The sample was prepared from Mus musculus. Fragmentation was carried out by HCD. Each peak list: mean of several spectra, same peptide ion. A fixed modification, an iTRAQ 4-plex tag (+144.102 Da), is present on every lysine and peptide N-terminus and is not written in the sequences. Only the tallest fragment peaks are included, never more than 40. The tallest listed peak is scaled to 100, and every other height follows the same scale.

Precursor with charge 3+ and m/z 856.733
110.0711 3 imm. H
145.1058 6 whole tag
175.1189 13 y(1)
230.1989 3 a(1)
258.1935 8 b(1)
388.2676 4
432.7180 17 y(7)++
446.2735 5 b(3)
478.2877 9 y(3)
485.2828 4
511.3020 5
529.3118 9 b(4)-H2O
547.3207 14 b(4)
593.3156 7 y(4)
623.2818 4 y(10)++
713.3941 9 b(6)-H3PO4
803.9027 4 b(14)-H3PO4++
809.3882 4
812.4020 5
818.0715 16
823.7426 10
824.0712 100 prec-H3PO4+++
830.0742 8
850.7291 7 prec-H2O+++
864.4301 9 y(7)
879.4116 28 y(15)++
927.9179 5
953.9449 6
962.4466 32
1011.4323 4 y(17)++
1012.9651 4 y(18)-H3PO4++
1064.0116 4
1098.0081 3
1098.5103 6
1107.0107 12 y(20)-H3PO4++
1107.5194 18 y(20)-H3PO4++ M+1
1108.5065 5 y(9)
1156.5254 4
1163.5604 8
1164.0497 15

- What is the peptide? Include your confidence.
  LSTTPS[+79.9663]PTNSLHEDGVDDFRR
Match probability: 0.98

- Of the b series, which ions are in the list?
  b1, b3 and b4.

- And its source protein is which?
  TOX high mobility group box family member 4 (Tox4, Q8BU11), residues 173 to 193.

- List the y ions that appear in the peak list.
  y1, y3, y4, y7, y9, y10, y15 and y17.